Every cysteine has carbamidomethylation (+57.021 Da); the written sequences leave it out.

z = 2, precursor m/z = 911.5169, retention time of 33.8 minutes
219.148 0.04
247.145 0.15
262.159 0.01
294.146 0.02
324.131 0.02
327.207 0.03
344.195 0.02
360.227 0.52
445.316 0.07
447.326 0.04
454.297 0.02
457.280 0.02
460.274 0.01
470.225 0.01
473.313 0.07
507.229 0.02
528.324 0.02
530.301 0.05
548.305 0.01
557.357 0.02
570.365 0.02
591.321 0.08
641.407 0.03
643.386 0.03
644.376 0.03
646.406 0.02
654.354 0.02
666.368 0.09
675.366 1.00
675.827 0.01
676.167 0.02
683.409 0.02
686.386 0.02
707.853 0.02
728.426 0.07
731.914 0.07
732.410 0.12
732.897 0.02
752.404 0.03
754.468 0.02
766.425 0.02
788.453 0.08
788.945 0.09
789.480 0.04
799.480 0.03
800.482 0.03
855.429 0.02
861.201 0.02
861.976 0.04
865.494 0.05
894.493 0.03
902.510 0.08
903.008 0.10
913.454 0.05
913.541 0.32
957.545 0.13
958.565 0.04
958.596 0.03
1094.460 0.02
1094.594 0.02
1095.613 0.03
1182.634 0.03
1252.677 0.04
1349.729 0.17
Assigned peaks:
219.148: a2
247.145: b2
360.227: b3
445.316: a4
473.313: b4
530.301: y6
570.365: b5
591.321: y13++
641.407: b6
643.386: y7
666.368: y15-H2O++
675.366: y15++
728.426: b7
731.914: y16++
732.410: y16++ isotope
788.453: y17++
799.480: y9
861.976: y18++
865.494: b8
902.510: precursor-H2O++
903.008: precursor-NH3++
957.545: y11
1094.594: y12
1252.677: y14
1349.729: y15
Candidates, best first:
1) VFLIPASHGTGVIAGGAVR (99%)
Formula: C83H136N24O22
Monoisotopic mass: 1821.0261 Da
Explained intensity: 71%
Bonds covered: 11 of 18
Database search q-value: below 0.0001

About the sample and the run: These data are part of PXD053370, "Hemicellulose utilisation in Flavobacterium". The sample is from Flavobacterium sp. F52. Conditions of this sample: strain: DSM2064 (UW101); material: whole cells; medium: minimal A medium with xyloglucan. Peptides were generated by digestion with trypsin. The mass spectrometer used for acquisition was Orbitrap Fusion.